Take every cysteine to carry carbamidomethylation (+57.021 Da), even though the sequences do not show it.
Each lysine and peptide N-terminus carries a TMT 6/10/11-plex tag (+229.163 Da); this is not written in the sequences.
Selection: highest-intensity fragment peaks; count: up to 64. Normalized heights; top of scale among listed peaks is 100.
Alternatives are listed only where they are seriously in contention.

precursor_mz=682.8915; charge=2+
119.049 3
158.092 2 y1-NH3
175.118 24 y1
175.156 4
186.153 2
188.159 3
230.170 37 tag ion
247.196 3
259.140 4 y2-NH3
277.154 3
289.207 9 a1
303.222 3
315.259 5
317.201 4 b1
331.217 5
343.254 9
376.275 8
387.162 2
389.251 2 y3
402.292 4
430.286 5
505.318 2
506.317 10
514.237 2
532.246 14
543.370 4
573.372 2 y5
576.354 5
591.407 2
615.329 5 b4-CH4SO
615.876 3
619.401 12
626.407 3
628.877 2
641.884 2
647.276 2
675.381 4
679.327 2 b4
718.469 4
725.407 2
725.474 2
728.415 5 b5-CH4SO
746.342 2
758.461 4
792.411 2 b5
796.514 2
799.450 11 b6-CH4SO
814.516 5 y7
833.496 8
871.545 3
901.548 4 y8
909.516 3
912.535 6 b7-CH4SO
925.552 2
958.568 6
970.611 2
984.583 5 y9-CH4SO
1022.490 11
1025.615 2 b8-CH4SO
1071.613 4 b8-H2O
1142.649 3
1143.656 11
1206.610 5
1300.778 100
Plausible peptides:
1) SM[+15.9949]SQLAILTR, almost certain, 99%
Calculated monoisotopic mass: 1363.7696 Da; Precursor error: -0.9 ppm; Backbone bonds with an ion: 7 of 9; Protein match: Ubiquitin carboxyl-terminal hydrolase 47 (Usp47, Q8BY87); Position in protein: 1222-1231; Measured neutral mass: 1363.768 Da; Residues the ladder does not order: A6-I7, L8-T9

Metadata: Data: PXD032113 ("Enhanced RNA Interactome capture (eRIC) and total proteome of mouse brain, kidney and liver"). Species of origin: Mus musculus. Sample details: strain: C57BL/6J; genotype: wild type. The protease here was trypsin. Acquisition was done on Orbitrap Fusion Lumos.